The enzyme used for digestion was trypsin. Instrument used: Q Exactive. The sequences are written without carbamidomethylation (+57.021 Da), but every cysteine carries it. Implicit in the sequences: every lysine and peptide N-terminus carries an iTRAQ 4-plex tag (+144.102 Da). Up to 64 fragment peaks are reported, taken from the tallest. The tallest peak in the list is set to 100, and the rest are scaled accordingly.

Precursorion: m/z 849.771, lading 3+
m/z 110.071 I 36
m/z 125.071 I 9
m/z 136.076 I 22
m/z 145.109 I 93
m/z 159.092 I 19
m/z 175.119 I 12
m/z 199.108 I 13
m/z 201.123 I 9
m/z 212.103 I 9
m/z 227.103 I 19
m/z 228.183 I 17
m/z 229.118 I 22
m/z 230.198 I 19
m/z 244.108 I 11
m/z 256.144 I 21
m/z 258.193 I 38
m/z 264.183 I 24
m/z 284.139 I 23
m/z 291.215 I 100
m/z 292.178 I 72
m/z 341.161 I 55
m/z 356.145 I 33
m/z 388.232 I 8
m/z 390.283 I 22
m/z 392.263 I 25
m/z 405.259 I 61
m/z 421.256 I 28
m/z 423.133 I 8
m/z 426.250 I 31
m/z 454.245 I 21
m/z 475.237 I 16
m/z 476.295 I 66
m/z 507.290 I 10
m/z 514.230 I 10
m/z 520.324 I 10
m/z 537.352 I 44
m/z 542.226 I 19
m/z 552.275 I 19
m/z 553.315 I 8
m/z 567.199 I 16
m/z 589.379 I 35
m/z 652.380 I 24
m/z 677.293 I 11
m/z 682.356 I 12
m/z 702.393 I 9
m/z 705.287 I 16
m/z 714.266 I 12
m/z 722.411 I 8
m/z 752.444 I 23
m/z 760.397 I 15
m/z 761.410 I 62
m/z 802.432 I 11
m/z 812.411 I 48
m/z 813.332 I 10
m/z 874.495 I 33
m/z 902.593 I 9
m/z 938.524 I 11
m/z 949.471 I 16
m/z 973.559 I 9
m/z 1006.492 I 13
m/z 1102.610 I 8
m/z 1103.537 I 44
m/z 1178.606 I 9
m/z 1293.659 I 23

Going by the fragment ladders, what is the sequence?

The precursor ion at m/z 849.771 carries charge 3+, so its neutral mass is 2546.291 Da.

For the y series, read from the C-terminus and start from water plus a proton (19.018):
y1 291.215: +272.197 = K(+144.10)
y2 390.283: +99.068 = V
y3 537.352: +147.069 = F
y4 652.380: +115.028 = D
y5 812.411: +160.031 = C(+57.02)
y6 949.471: +137.060 = H
y7 1006.492: +57.021 = G
y8 1103.537: +97.045 = P
From the final y ion to the full peptide (MH+): 1443.76 = a gap of unknown composition

Starting from a proton (1.007), the b series reads from the N-terminus:
b1 258.193: +257.186 = L/I with the terminal +144.10
b2 421.256: +163.063 = Y
b 761.410: +340.154 = a gap of unknown composition
b 874.495: +113.085 = L/I
b 973.559: +99.064 = V
b 1102.610: +129.051 = E

Between the cleavages of b 1102.610 and y 1103.537, by the precursor mass: 342.16 = a gap of unknown composition

Combined: LY<340.154>LVE<342.16>PGHCDFVK. These steps give only the mass of each gap. Each L may be isoleucine.

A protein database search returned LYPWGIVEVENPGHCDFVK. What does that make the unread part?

PWG weighs 340.154, for the gap of 340.154.
VEN weighs 342.154, for the gap of 342.16.
Peptide mass: 2546.287 Da (calculated).

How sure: 99%
Matched peaks: 110.07 Imm-H; 136.08 Imm-Y; 145.11 intact tag; 159.09 Imm-W; 201.12 int. VE-CO; 212.10 int. NP; 229.12 int. VE; 230.20 a1+; 244.11 int. WG; 256.14 int. PW-CO; 258.19 b1+; 284.14 int. PW; 291.22 y1+; 341.16 int. PWG; 390.28 y2+; 421.26 b2+; 423.13 int. CDF; 454.25 int. PWGI; 475.24 y6++; 520.32 y3-NH3+; 537.35 y3+; 552.28 y8++; 553.32 int. PWGIV; 567.20 int. PGHCD; 652.38 y4+; 682.36 int. PWGIVE; 714.27 int. PGHCDF; 761.41 b5+; 812.41 y5+; 874.50 b6+; 949.47 y6+; 973.56 b7+; 1006.49 y7+; 1102.61 b8+; 1103.54 y8+